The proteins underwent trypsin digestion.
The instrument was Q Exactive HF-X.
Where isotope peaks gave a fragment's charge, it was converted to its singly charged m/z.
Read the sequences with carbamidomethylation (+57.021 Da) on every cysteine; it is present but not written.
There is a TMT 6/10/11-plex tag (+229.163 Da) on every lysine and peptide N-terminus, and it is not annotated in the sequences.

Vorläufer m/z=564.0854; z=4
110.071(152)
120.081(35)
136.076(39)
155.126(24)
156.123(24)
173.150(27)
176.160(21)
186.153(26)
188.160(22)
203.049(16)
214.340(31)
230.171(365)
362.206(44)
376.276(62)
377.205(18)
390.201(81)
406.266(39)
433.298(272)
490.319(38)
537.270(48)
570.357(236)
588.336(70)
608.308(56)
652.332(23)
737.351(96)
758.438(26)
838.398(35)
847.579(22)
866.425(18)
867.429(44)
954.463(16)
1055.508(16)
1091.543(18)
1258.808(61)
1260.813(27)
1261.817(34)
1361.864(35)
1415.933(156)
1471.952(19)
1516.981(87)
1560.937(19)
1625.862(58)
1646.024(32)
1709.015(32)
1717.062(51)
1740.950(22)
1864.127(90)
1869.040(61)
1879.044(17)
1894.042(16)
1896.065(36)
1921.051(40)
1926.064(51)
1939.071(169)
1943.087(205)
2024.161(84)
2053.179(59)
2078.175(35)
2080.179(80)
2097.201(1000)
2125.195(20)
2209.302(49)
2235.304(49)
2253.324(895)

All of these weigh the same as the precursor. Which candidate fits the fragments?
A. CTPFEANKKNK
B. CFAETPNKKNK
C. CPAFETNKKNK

B fits best. Matching b and y ions: 5 for A, 13 for B and 5 for C.

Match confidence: high, 99%
Annotated peaks:
mz,ion
2253.324,precursor
230.171,cleaved tag
1415.933,y6
737.351,b4
1864.127,y10
1516.981,y7
390.201,b1
376.276,y1
608.308,b3
1717.062,y9
537.270,b2
362.206,a1
490.319,y2
838.398,b5
120.081,Imm-F
1646.024,y8
847.579,y3